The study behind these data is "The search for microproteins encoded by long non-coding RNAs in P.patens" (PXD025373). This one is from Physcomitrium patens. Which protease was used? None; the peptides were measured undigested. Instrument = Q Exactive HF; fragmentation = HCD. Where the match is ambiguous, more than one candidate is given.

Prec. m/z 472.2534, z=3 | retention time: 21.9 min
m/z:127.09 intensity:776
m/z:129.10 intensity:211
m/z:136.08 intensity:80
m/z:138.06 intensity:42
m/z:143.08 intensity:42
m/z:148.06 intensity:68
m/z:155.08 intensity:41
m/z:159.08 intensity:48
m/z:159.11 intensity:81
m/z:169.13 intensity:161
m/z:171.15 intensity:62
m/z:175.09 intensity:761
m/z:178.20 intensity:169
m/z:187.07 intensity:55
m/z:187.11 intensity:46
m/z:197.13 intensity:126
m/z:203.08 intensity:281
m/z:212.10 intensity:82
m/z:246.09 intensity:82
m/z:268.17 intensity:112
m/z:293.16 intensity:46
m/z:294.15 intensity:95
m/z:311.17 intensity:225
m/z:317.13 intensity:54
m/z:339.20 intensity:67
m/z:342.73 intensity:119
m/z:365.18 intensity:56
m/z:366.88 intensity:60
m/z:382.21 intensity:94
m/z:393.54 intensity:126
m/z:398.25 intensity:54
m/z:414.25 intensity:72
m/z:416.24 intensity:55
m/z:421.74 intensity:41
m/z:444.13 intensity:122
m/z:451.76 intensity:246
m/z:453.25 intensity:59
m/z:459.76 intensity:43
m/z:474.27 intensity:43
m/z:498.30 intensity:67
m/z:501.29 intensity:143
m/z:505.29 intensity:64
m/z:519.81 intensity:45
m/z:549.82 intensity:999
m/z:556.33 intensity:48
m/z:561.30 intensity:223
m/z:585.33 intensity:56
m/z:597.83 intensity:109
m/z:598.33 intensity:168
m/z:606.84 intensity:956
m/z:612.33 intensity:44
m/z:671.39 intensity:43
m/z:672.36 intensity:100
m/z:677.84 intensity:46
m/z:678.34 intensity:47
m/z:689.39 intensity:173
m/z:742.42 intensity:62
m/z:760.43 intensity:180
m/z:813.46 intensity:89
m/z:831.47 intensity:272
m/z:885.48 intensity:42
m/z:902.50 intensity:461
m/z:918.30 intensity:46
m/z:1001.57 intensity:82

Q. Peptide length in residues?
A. 15 residues in total.

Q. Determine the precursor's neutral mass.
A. It comes to 1413.738 Da, via (m/z − 1.00728) × 3.

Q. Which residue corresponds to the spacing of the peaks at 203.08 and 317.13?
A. The match is asparagine (N): gap 114.05, residue mass 114.04.

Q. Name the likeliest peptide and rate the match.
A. AMNPVAAAKSKAGQA (confidence 99%)

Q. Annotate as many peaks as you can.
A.
m/z 549.82: y12++
m/z 606.84: y13++
m/z 175.09: a2+
m/z 902.50: y10+
m/z 203.08: b2+
m/z 831.47: y9+
m/z 451.76: y10++
m/z 311.17: internal NPV
m/z 561.30: y6+
m/z 760.43: y8+
m/z 689.39: y7+
m/z 598.33: y13-NH3++
m/z 169.13: internal PV-CO
m/z 501.29: y11++
m/z 197.13: internal PV
m/z 268.17: internal PVA
m/z 597.83: y13-H2O++
m/z 672.36: y14++
m/z 382.21: internal NPVA
m/z 813.46: y9-H2O+
m/z 212.10: internal NP
m/z 246.09: internal MN
m/z 1001.57: y11+
m/z 339.20: internal PVAA
m/z 742.42: y8-H2O+
m/z 366.88: y12+++
m/z 416.24: y9++
m/z 317.13: b3+
m/z 671.39: y7-H2O+
m/z 474.27: y5+
m/z 885.48: y10-NH3+
m/z 143.08: internal AA